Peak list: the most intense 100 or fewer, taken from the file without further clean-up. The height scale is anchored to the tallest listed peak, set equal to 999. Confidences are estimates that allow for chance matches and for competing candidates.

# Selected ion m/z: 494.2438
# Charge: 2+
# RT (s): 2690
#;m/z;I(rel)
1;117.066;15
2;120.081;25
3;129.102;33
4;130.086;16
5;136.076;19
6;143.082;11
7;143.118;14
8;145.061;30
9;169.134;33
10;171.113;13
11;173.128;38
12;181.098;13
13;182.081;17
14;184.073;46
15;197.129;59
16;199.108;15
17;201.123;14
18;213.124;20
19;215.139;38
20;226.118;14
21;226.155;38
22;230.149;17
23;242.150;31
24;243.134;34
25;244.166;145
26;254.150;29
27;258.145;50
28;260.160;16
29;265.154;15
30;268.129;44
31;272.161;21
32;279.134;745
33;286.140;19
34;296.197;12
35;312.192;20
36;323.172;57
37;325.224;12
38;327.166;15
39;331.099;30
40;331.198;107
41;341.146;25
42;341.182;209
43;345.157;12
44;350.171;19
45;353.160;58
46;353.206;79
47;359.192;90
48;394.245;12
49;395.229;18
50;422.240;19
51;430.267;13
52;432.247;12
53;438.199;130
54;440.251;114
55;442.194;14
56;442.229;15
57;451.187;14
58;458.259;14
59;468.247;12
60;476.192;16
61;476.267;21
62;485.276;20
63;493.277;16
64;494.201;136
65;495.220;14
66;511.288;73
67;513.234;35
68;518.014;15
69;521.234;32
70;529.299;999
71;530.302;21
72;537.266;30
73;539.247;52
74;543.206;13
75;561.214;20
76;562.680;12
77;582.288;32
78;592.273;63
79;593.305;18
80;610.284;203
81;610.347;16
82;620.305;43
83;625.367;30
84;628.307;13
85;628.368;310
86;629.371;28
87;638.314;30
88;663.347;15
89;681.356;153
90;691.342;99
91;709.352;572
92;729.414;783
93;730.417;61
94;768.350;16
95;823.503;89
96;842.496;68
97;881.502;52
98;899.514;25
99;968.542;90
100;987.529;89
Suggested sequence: VPPQDTAPY
Certainty: 99%
Mods: none; Elemental formula: C45H66N10O15; Calculated mass: 986.4709 Da; Mass error: +2.2 ppm; From protein: Zinc-alpha-2-glycoprotein (AZGP1, P25311); Protein positions: 270-278; Organism: Homo sapiens; Precursor neutral mass: 986.473 Da
Identified fragments:
279.134  y2
709.352  b7
610.284  internal-PPQDTA
681.356  a7
438.199  internal-PPQD
691.342  b7-H2O
197.129  b2
323.172  internal-PPQ
539.247  internal-PPQDT
620.305  b6-H2O
513.234  internal-PQDTA
169.134  a2
537.266  b5
638.314  b6
341.146  internal-PQD
136.076  imm Y
350.171  y3
422.240  b4
182.081  y1
442.194  internal-PQDT
394.245  a4
Looks chimeric with: SGLTVPTSPK, 2+, precursor 493.78. Ions: b2 145.061, y2 244.166, b3 258.145, y3 331.198, b4 359.192, y4 432.247, b5 458.259, y5 529.299, y6 628.368, y7 729.414, y8 842.496, y9 899.514

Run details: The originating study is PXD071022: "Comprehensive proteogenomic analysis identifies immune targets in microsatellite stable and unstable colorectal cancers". Derived from Homo sapiens. Recorded for this sample: material: primary tumor tissue (sigmoid colon); clinical group: colon adenocarcinoma; extract: HLA class I peptides (W6/32 immunoprecipitation). Protease treatment was omitted before the peptides were measured. For these measurements the instrument was Orbitrap Ascend.